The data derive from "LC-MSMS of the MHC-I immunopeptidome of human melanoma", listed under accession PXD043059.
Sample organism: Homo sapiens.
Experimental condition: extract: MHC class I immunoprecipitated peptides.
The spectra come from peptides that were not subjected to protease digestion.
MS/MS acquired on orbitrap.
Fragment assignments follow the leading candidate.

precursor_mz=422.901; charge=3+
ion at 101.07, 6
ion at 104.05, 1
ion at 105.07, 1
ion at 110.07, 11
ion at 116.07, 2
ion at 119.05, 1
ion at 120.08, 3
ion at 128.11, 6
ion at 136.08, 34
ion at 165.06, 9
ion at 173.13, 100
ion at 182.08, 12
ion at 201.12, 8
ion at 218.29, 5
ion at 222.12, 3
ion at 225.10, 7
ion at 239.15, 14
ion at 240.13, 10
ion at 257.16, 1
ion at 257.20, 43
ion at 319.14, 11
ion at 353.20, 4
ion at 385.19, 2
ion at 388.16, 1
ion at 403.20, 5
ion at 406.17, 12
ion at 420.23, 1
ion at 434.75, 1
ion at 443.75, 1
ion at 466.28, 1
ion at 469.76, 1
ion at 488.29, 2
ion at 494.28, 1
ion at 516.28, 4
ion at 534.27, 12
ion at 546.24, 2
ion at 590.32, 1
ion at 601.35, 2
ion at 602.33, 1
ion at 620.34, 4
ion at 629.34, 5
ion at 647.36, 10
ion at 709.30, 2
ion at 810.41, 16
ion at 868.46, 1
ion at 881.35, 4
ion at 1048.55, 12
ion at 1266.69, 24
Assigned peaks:
mz,ion
182.08,y1
319.14,y2
406.17,y3
534.27,y4
647.36,y5
810.41,y6
469.76,y7^2+
590.32,y9^2+
201.12,b2
620.34,b5
388.16,y3-H2O
629.34,y5-H2O
1048.55,y8-H2O
602.33,b5-H2O
173.13,a2
1266.69,precursor
225.10,internal SH
257.16,internal QK
353.20,internal KSH
420.23,internal QKY
466.28,internal IKSH
101.07,immonium Q
110.07,immonium H
136.08,immonium Y
Leading candidate: SIQKYIKSHY (0.99)
Chemical formula: C59H91N15O16
Explained intensity: 70%
Cleavages seen: 9 of 9
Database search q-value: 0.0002
From protein: Histone H1.0 (H1-0, P07305)
Location: 49-58
Measured neutral mass: 1265.681 Da
Order not shown by the fragments: none